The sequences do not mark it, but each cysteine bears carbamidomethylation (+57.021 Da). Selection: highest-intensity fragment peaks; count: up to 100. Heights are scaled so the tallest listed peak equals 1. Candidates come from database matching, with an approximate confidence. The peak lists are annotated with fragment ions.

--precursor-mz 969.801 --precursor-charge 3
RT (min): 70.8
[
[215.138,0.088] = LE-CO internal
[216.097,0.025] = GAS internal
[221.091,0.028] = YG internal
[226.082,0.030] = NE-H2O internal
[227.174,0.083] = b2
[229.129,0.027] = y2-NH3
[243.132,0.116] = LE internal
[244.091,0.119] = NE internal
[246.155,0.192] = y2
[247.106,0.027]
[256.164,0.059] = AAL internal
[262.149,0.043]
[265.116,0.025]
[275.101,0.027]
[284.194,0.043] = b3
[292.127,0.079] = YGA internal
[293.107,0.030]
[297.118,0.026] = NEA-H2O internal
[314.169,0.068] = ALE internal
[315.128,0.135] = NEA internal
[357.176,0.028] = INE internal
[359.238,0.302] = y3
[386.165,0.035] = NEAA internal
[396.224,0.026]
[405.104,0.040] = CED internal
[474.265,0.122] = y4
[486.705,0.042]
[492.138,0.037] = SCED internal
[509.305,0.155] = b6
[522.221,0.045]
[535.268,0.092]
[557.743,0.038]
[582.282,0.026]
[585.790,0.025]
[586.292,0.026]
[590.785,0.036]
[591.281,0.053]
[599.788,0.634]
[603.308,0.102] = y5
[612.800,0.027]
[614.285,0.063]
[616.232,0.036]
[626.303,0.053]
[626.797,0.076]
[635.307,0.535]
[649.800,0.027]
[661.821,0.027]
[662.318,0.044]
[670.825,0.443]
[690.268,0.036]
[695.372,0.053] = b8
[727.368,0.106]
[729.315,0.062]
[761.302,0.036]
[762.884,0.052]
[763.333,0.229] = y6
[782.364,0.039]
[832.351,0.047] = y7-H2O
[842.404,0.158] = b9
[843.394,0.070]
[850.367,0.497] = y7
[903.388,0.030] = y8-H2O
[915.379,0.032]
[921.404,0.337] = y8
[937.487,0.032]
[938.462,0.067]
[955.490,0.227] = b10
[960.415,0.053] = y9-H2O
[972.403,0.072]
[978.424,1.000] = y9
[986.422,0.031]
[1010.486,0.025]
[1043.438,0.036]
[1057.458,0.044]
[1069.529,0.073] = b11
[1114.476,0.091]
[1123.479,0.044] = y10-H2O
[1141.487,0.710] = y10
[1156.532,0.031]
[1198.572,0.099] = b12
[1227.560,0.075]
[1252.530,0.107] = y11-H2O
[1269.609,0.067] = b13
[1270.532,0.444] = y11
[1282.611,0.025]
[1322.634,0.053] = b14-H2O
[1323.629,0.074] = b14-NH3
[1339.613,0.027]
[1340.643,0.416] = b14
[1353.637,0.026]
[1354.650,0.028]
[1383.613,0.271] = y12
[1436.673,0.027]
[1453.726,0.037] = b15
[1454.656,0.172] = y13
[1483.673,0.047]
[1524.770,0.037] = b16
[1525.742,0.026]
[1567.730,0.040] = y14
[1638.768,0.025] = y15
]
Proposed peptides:
1. IIGPGAGEM[+15.9949]INEAALALEYGASCEDIAR (0.98)
Chemical formula: C123H199N33O44S2
Bonds covered: 22 of 27
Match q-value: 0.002
Precursor neutral mass: 2906.381 Da
Peptide ends: one end was not made by the enzyme
Order taken from the database: P4-A6, G7-E8, A27-R28

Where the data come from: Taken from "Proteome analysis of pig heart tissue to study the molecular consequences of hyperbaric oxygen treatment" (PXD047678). Material from Sus scrofa domesticus was analysed. Sample conditions: material: heart tissue (left ventricle); treatment: control (normobaric ventilation); extract: Triton X-100 insoluble pellet (myofilaments). Enzyme: trypsin. Precursors were fragmented using HCD; instrument: Q Exactive.